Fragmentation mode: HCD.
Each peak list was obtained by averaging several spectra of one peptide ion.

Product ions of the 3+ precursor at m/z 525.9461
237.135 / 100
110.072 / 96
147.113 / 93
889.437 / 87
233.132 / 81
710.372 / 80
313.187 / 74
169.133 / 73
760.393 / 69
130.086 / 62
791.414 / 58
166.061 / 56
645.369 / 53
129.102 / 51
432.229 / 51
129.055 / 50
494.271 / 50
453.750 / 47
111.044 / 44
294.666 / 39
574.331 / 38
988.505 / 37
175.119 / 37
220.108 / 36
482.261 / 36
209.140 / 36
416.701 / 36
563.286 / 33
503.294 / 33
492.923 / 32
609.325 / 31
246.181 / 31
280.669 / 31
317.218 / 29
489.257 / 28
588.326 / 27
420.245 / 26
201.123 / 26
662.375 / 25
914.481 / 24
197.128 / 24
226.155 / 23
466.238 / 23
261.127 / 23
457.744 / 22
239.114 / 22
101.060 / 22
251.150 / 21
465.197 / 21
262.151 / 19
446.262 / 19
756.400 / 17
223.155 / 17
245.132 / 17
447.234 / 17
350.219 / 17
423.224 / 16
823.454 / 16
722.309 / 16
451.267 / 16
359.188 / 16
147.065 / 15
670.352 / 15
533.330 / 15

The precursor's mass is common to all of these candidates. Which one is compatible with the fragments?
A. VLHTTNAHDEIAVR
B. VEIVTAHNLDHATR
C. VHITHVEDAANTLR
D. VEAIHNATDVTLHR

Answer: C
Matched b and y ion counts: 4 for A, 2 for B, 15 for C and 2 for D.

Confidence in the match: confident, 99%
Identified fragments: 175.119 (y1 +R); 503.294 (y4 +NTL); 574.331 (y5 +A); 645.369 (y6 +A); 760.393 (y7 +D); 889.437 (y8 +E); 988.505 (y9 +V); 563.286 (y10^2+ +H); 670.352 (y12^2+ +IT); 447.234 (y12^3+); 492.923 (y13^3+ +H); 237.135 (b2 +VH); 350.219 (b3 +I); 451.267 (b4 +T); 588.326 (b5 +H); 294.666 (b5^2+); 466.238 (b8^2+ +VED); 209.140 (a2); 489.257 (int(HITH)); 110.072 (immonium H)